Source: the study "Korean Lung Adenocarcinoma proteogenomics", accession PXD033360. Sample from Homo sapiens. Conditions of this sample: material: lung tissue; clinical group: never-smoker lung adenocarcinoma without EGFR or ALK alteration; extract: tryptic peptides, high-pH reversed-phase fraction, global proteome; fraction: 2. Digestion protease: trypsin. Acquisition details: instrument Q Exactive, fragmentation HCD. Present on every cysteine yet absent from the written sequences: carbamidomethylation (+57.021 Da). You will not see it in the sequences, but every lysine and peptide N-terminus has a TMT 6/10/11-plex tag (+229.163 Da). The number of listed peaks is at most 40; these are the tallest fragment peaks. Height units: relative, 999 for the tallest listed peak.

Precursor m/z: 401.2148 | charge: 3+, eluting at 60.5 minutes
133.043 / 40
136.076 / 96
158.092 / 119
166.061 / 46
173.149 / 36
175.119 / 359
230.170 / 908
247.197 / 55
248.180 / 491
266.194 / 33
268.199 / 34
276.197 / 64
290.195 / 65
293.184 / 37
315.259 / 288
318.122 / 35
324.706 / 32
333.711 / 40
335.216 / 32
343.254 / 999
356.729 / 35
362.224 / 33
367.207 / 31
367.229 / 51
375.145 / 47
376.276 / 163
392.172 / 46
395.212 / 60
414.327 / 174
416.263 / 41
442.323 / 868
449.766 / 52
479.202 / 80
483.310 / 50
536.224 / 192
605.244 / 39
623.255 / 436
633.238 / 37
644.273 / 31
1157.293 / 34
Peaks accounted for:
| m/z | ion |
|---|---|
| 175.119 | y(1) |
| 392.172 | y(3) |
| 479.202 | y(4) |
| 536.224 | y(5) |
| 623.255 | y(6) |
| 343.254 | b(1) |
| 442.323 | b(2) |
| 290.195 | b(3)++ |
| 333.711 | b(4)++ |
| 362.224 | b(5)++ |
| 158.092 | y(1)-NH3 |
| 318.122 | y(2)-NH3 |
| 375.145 | y(3)-NH3 |
| 605.244 | y(6)-H2O |
| 324.706 | b(4)-H2O++ |
| 315.259 | a(1) |
| 414.327 | a(2) |
| 395.212 | prec-H2O+++ |
| 133.043 | Imm-C(cam) |
| 230.170 | intact tag |
Ranked matches:
  LVHSGSGCR [99%]
Modifications: only the fixed ones
Chemical formula: C46[13C]4H85N16[15N]O15S
Calculated monoisotopic mass: 1200.6236 Da
Bond coverage: 7 of 8
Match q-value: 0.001
Protein: Beta-2-syntrophin (SNTB2, Q13425)
Protein's organism: Homo sapiens
Precursor neutral mass: 1200.623 Da